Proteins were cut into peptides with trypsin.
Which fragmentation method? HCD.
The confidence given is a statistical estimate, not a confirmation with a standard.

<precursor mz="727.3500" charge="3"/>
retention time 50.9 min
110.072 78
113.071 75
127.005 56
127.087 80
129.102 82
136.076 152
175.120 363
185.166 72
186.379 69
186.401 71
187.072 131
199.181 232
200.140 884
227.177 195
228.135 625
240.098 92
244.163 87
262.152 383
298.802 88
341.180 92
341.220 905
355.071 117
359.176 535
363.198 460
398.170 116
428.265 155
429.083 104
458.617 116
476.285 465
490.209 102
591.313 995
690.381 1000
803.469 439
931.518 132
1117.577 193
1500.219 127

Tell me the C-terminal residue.
It is arginine (R).

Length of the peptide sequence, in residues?
Length: 21 residues.

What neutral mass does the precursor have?
2179.028 Da; that is (m/z − 1.00728) times 3.

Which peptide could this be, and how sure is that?
  NLMMEGAASSAGEQLVDLTSR (very strong, 99%)

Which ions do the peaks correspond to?
175.120 = y1; 262.152 = y2; 363.198 = y3; 476.285 = y4; 591.313 = y5; 690.381 = y6; 803.469 = y7; 931.518 = y8; 1117.577 = y10; 228.135 = b2; 359.176 = b3; 490.209 = b4; 200.140 = a2; 187.072 = internal EG; 341.220 = internal QLV